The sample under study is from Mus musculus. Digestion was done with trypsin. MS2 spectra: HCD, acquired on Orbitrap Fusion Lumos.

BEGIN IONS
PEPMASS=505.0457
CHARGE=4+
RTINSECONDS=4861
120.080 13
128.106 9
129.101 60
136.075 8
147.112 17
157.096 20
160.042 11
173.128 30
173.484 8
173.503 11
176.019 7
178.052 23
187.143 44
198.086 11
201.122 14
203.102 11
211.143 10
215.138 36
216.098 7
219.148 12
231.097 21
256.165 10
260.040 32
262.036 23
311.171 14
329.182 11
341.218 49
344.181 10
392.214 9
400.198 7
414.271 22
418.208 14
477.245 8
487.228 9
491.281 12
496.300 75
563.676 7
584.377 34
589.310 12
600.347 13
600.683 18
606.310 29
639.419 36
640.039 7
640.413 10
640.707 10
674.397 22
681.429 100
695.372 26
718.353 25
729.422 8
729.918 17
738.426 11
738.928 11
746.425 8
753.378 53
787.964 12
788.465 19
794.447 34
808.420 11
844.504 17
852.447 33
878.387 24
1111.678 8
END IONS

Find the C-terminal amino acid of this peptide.
Lysine, i.e. K.

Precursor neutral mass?
From (m/z − 1.00728) × 4 we get 2016.154 Da.

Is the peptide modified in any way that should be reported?
No.

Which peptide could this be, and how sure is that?
  VTELVQHVTGWKPKPGLK - 0.99

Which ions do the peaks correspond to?
129.10 y1-H2O+, 639.42 y6+, 173.13 a2+, 674.40 y12++, 414.27 y4+, 788.47 y14++ iso1, 729.92 y13-NH3++, 147.11 y1+, 844.50 y15++, 201.12 b2+, 787.96 y14++, 738.93 y13++ iso1, 738.43 y13++, 1111.68 y10+, 729.42 y13-H2O++, 640.04 y17+++
Probable co-eluting peptide: GVVFDVTSGK, 2+, precursor 504.77. Ions: 157.10 b2+, 256.17 b3+, 392.21 y4+, 491.28 y5+, 606.31 y6+, 753.38 y7+, 852.45 y8+